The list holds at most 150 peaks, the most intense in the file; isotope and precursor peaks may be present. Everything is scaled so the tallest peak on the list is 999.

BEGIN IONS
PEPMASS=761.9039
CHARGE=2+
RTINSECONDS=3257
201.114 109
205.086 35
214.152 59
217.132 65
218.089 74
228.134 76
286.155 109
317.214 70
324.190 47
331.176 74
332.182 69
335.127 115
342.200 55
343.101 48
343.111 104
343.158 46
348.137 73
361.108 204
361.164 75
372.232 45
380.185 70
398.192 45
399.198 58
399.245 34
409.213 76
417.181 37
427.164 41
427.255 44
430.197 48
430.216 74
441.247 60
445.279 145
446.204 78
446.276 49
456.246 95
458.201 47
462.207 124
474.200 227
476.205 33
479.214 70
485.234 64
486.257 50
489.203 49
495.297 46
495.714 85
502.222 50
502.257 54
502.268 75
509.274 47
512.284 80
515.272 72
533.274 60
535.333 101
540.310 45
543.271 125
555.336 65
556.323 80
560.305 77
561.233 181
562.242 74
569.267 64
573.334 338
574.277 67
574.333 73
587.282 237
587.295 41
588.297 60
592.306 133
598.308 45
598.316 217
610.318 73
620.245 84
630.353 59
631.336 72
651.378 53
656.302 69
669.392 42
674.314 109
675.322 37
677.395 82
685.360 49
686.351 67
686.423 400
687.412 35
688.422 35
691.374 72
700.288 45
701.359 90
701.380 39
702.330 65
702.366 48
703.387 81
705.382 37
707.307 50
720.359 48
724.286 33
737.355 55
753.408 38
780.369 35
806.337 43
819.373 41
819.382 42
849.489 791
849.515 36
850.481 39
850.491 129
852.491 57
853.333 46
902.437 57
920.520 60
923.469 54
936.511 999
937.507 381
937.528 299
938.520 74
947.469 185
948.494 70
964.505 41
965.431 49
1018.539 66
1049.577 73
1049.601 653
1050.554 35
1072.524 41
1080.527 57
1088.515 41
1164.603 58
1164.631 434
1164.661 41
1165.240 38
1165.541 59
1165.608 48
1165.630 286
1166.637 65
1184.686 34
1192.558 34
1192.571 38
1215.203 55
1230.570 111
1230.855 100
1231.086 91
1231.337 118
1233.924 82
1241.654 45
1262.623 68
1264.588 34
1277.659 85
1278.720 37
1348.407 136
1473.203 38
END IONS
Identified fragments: 317.214 is y3 +VAK | 445.279 is y4 +Q | 573.334 is y5 +Q | 686.423 is y6 +I | 849.489 is y7 +Y | 936.511 is y8 +S | 1049.601 is y9 +L | 1164.631 is y10 +D | 474.200 is b5 | 587.282 is b6 +L | 674.314 is b7 +S | 669.392 is y6-17 | 630.353 is y11-18^2 | 569.267 is b6-18 | 656.302 is b7-18 | 819.373 is b8-18 | 446.204 is a5 | 342.200 is internal IDL | 417.181 is internal GMID | 479.214 is internal DLSY | 533.274 is internal YIQQ | 574.333 is y5 13C | 675.322 is b7 13C | 850.491 is y7 13C | 937.507 is y8 13C
Proposed peptide: GGMIDLSYIQQVAK - high
Chemical formula: C67H111N17O21S; Mass error: +4.7 ppm; Cleavages seen: 8 of 13; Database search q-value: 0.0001; Measured neutral mass: 1521.793 Da

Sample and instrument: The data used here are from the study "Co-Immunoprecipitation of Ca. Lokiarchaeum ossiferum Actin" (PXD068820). Taxonomy: Candidatus Lokiarchaeum ossiferum. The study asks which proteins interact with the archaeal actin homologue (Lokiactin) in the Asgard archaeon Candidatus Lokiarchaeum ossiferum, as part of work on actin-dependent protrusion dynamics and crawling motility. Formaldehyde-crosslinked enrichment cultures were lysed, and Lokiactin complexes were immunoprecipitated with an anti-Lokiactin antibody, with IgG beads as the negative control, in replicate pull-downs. Sample details: material: formaldehyde-crosslinked cell lysate; treatment: anti-Lokiactin antibody pull-down; extract: immunoprecipitation, on-bead digest. For digestion, trypsin was used. Recorded on timsTOF HT.